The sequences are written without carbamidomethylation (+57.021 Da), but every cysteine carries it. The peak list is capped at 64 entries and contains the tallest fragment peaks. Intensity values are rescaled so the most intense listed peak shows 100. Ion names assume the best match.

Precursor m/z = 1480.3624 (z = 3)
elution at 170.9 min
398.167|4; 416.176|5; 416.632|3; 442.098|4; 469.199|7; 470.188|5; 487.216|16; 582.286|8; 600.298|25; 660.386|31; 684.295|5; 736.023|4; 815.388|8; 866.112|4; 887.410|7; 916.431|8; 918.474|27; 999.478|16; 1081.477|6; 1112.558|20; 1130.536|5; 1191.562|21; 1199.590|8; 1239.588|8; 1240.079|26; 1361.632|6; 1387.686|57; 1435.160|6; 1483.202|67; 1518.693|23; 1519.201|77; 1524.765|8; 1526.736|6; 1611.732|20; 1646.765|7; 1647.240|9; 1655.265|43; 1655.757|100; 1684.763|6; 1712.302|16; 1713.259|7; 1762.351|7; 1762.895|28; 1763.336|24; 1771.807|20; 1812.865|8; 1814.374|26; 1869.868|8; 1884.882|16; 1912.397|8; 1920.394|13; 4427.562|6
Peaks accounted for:
- 398.17: b4-H2O
- 416.18: b4
- 469.20: b5-H2O
- 470.19: b5-NH3
- 487.22: b5
- 582.29: b6-H2O
- 600.30: b6
- 660.39: y5
- 815.39: b8
- 916.43: b9
- 918.47: y7
- 999.48: y17²⁺
- 1112.56: b11-H2O
- 1191.56: y10
- 1199.59: b12-H2O
- 1239.59: y21²⁺
- 1387.69: y12
- 1483.20: y25²⁺
- 1518.69: y26²⁺
- 1519.20: y26²⁺ isotope
- 1524.77: y13
- 1611.73: y27²⁺
- 1646.77: y28-NH3²⁺
- 1655.27: y28²⁺
- 1655.76: y28²⁺ isotope
- 1684.76: y14
- 1762.35: y30²⁺
- 1771.81: y15
- 1812.87: y31²⁺
- 1884.88: y16
- 1920.39: y33²⁺
Call: TGQEALSQTTISWAPFQDTSEYIISCHPVGTDEEPLQFR - 99%
Chemical formula: C195H292N50O67S; Calculated monoisotopic mass: 4438.0700 Da; Share of listed intensity explained: 76%; Backbone bonds with an ion: 19 of 38; Source protein: Fibronectin (FN1, P02751); Residues: 2202-2240; Neutral mass: 4438.065 Da; Order not fixed by the main ion series: T1-E4, S7-Q8, T10-I11, P15-D18, T19-Y22, P28-V29, G30-D32, P35-R39

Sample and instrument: The sample under study is from Homo sapiens. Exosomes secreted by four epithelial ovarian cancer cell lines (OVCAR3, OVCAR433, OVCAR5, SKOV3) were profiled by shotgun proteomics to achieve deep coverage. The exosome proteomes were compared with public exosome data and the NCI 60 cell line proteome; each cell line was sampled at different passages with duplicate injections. The spectra were recorded with HCD fragmentation.